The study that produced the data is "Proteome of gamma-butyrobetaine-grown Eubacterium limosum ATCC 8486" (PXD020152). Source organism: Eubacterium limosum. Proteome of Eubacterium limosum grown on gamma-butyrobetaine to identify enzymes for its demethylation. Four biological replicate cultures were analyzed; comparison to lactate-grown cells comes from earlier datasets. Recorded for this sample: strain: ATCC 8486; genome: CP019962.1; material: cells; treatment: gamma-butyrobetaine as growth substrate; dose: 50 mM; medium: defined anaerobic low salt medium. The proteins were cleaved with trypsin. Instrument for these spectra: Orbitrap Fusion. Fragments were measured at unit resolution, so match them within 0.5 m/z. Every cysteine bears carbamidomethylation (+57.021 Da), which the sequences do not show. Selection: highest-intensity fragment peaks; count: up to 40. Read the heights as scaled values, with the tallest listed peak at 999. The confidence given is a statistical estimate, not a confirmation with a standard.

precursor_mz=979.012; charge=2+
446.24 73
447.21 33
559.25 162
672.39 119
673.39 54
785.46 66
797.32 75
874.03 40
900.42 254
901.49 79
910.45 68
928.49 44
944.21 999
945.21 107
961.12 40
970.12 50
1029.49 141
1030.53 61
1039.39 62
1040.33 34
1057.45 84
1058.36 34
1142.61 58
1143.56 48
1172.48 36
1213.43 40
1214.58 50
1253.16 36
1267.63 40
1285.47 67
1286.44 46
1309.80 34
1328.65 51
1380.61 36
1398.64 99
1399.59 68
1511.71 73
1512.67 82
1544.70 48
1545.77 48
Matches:
* ELGLSEDALEN[Deamidated]LIINNAK	firm, 99%
Elemental formula: C84H141N21O32; Intensity explained: 62%; Backbone bonds with an ion: 9 of 17; Protein match: cysteine-S-conjugate beta-lyase (B2M23_08260, A0AAC9W309); Location: 332-349; Order not fixed by the main ion series: E1-L4, S5-E6, D7-A8, N15-K18
Matched peaks: 446.24 y4, 559.25 y5, 672.39 y6, 673.39 y6 isotope, 785.46 y7, 797.32 b8-H2O, 900.42 y8, 901.49 y8 isotope, 910.45 b9-H2O, 928.49 b9, 970.12 parent-H2O++, 1029.49 y9, 1030.53 y9 isotope, 1039.39 b10-H2O, 1040.33 b10-H2O isotope, 1057.45 b10, 1058.36 b10 isotope, 1142.61 y10, 1143.56 y10 isotope, 1172.48 b11, 1267.63 b12-H2O, 1285.47 b12, 1286.44 b12 isotope, 1328.65 y12, 1380.61 b13-H2O, 1398.64 b13, 1399.59 b13 isotope, 1511.71 b14, 1512.67 b14 isotope, 1544.70 y14, 1545.77 y14 isotope